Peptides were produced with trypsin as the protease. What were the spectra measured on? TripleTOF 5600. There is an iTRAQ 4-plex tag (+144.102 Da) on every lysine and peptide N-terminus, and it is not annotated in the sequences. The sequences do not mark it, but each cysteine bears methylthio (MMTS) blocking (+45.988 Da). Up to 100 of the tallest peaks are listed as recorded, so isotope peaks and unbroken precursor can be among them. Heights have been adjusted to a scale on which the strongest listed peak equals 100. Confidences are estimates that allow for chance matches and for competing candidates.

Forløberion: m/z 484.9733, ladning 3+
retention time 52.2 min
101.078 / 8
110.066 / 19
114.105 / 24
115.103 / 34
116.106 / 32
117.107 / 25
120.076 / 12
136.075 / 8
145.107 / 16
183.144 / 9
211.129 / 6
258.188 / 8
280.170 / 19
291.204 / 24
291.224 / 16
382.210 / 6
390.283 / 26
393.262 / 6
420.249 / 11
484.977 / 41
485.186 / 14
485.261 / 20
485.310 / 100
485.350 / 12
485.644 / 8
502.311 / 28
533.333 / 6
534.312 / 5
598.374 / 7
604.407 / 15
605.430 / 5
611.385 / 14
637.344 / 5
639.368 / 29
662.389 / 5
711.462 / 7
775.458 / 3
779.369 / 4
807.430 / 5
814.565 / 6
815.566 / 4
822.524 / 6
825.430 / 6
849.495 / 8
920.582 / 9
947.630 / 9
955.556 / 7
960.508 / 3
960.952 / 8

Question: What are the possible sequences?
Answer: LPFHPITIVK - fairly confident

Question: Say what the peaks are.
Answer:
precursor^3 484.977
tag reporter 115.103
tag reporter 116.106
b4 639.368
b3 502.311
y2 390.283
tag reporter 117.107
tag reporter 114.105
y4 604.407
y3-H2O 485.350
b6 849.495
b1 258.188
y9^2 598.374
y6 814.565
y6 13C 815.566